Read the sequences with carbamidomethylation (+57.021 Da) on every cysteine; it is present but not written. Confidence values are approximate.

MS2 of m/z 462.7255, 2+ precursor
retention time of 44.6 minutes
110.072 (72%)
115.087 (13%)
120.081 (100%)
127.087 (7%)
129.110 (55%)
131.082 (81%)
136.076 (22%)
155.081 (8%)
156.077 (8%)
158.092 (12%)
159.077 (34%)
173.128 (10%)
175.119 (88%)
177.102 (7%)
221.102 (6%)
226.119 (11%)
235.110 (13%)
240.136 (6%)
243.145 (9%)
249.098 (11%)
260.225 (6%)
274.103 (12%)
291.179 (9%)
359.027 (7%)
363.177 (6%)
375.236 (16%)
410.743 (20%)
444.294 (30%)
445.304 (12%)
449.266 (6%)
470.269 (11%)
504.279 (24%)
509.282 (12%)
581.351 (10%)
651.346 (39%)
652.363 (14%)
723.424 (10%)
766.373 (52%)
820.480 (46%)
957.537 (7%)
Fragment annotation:
y1: 175.119
y3: 375.236
y4: 504.279
y5: 651.346
y6: 766.373
b2: 159.077
b3: 274.103
y1-NH3: 158.092
a2: 131.082
Imm-F: 120.081
Plausible peptides:
1. SADFETVR, probability 0.99
Matched intensity: 50% | Backbone bonds with an ion: 5 of 7 | Neutral mass: 923.436 Da | Peptide ends: one end was not made by the enzyme

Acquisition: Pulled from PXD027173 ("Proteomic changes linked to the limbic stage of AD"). The sample originates from Homo sapiens. Recorded for this sample: material: brain tissue, entorhinal cortex; clinical group: Alzheimer's disease (Braak stage III-IV); extract: NAS-d3 chemical acetylation, unenriched peptides (global proteome and acetylome). Cleavage enzyme: trypsin. Fragmentation by HCD; spectra measured on Q Exactive HF.